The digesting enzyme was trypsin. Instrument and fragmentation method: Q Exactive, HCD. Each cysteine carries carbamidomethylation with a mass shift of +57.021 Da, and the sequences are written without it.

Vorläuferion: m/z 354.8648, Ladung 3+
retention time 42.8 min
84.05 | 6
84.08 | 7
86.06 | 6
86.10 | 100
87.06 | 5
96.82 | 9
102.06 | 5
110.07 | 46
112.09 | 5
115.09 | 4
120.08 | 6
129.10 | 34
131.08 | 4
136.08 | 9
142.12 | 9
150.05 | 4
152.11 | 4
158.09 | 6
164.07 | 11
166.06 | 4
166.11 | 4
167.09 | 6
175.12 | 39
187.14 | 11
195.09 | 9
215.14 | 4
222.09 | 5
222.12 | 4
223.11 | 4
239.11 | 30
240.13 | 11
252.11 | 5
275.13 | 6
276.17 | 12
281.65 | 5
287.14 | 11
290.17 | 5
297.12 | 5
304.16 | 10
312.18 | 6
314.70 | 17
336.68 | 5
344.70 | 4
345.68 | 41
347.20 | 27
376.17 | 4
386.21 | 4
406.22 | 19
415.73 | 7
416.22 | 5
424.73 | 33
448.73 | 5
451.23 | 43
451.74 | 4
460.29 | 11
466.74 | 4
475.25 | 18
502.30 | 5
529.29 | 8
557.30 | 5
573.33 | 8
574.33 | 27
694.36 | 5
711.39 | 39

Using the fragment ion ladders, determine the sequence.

The precursor appears at m/z 354.8648 with charge 3+; its neutral mass is 1061.573 Da.

y series (read from the C-terminus; start 19.018, water plus a proton):
y1 175.12: +156.10 = R
y2 276.17: +101.05 = T
y3 347.20: +71.03 = A
y4 460.29: +113.09 = L/I
y5 574.33: +114.04 = N
y6 711.39: +137.06 = H
Delta mass, final y ion to intact peptide (MH+): 351.19 = an open gap

Combined: <351.19>HNLATR. These steps give only the mass of each gap. I and L are not distinguished.

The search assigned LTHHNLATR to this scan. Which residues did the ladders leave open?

351.19: LTH, 351.191 by calculation
The peptide's calculated mass is 1061.573 Da.

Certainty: confident, 99%
Matched peaks: 86.10 imm L/I, 87.06 imm N, 110.07 imm H, 112.09 imm R-NH3, 158.09 y(1)-NH3, 175.12 y(1), 187.14 a(2), 215.14 b(2), 239.11 int. TH, 252.11 int. HN, 275.13 int. HH, 276.17 y(2), 347.20 y(3), 376.17 int. THH, 415.73 y(7)-H2O^2, 424.73 y(7)^2, 460.29 y(4), 466.74 y(8)-NH3^2, 475.25 y(8)^2, 557.30 y(5)-NH3, 574.33 y(5), 694.36 y(6)-NH3, 711.39 y(6)